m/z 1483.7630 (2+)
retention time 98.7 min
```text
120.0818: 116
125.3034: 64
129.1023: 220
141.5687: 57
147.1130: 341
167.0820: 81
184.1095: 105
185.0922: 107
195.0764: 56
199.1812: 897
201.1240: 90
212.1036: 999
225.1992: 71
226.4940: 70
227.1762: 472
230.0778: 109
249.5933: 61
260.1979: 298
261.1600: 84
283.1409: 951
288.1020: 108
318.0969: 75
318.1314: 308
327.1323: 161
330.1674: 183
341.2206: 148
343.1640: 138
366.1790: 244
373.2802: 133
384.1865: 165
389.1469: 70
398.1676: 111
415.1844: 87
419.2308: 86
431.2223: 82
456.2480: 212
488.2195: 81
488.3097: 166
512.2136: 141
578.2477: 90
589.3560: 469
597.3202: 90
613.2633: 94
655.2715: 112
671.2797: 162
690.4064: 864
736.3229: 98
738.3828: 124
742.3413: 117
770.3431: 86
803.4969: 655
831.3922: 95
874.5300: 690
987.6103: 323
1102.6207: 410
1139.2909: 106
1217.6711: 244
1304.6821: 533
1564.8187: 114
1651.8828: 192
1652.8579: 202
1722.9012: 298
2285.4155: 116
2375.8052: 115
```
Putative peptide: LINDPNATMGTIASFISDDIALTTDLLK with an M+3 precursor - likely; else LINDPN(+0.98)ATMGTIASFISDDIALTTDLLK with an M+2 precursor - unlikely
Measured neutral mass: 2965.511 Da (M+3 peak)
Assigned peaks, assuming the first:
```text
120.0818: 116 = imm F
125.3034: 64 = ?
129.1023: 220 = y1-H2O
141.5687: 57 = ?
147.1130: 341 = y1
167.0820: 81 = ?
184.1095: 105 = internal PN-CO
185.0922: 107 = ?
195.0764: 56 = ?
199.1812: 897 = a2
201.1240: 90 = internal IS
212.1036: 999 = internal PN
225.1992: 71 = ?
226.4940: 70 = ?
227.1762: 472 = b2
230.0778: 109 = internal ND
249.5933: 61 = ?
260.1979: 298 = y2
261.1600: 84 = internal FI
283.1409: 951 = internal PNA
288.1020: 108 = ?
318.0969: 75 = internal SDD
318.1314: 308 = internal TTD
327.1323: 161 = internal NDP
330.1674: 183 = internal TDL
341.2206: 148 = b3
343.1640: 138 = internal IND
366.1790: 244 = ?
373.2802: 133 = y3
384.1865: 165 = internal PNAT
389.1469: 70 = ?
398.1676: 111 = internal DPNA
415.1844: 87 = internal DDIA
419.2308: 86 = internal IASF
431.2223: 82 = ?
456.2480: 212 = b4
488.2195: 81 = ?
488.3097: 166 = y4
512.2136: 141 = ?
578.2477: 90 = ?
589.3560: 469 = y5
597.3202: 90 = ?
613.2633: 94 = ?
655.2715: 112 = ?
671.2797: 162 = ?
690.4064: 864 = y6
736.3229: 98 = ?
738.3828: 124 = b7
742.3413: 117 = ?
770.3431: 86 = ?
803.4969: 655 = y7
831.3922: 95 = ?
874.5300: 690 = y8
987.6103: 323 = y9
1102.6207: 410 = y10
1139.2909: 106 = ?
1217.6711: 244 = y11
1304.6821: 533 = y12
1564.8187: 114 = ?
1651.8828: 192 = y15
1652.8579: 202 = ?
1722.9012: 298 = y16
2285.4155: 116 = ?
2375.8052: 115 = ?
```

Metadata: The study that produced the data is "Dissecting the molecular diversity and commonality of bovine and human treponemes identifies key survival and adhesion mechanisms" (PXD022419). Sample details: organism: Treponema sp. T19; material: cell pellet. Digestion of the proteins employed trypsin. Instrument = Q Exactive.